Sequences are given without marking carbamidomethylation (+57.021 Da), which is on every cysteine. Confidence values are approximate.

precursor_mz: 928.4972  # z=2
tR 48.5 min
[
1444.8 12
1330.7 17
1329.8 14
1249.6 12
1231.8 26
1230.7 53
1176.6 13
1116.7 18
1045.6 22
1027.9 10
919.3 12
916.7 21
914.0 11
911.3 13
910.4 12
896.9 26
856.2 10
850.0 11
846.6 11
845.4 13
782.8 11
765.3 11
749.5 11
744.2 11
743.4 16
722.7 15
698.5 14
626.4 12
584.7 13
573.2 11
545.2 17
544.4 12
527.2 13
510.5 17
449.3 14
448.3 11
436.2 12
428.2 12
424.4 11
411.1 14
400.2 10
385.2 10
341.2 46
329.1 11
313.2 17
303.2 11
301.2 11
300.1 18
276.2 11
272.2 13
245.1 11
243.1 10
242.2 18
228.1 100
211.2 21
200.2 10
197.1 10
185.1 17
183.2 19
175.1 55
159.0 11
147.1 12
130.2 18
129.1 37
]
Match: VQIADVNAEATQEALKR (99%)
Mods: none
Molecular formula: C78H134N24O28
Error: -0.0 ppm
Share of listed intensity explained: 42%
From protein: 3-hydroxybutyryl-CoA dehydrogenase (MSMEG_6791, A0R761)
Position in protein: 30-46
Measured neutral mass: 1854.980 Da
Residues the ladder does not order: V1-Q2, T11-L15
Annotation:
* 175.1 = y(1)
* 200.2 = a(2)
* 211.2 = b(2)-NH3
* 228.1 = b(2)
* 303.2 = y(2)
* 313.2 = a(3)
* 341.2 = b(3)
* 527.2 = b(5)
* 626.4 = b(6)
* 845.4 = y(7)
* 916.7 = y(8)
* 1045.6 = y(9)
* 1116.7 = y(10)
* 1230.7 = y(11)
* 1231.8 = y(11) iso1
* 1329.8 = y(12)
* 1444.8 = y(13)

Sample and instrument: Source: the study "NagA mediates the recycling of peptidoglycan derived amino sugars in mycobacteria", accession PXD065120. Source species: Mycolicibacterium smegmatis. Cells grown in 7H9 to OD600 0.8, lysed by lysozyme, bead-beating and sonication; proteins run briefly on SDS-PAGE, in-gel trypsin digestion; nanoLC on Orbitrap Fusion, HCD, label-free. Recorded for this sample: material: whole cells; medium: Middlebrook 7H9; time: mid-exponential phase (OD600 0.8); genotype: nagA deletion mutant. Proteins were subjected to digestion with trypsin. Analysis was carried out on Orbitrap Fusion. Fragment m/z values are accurate only to about 0.5.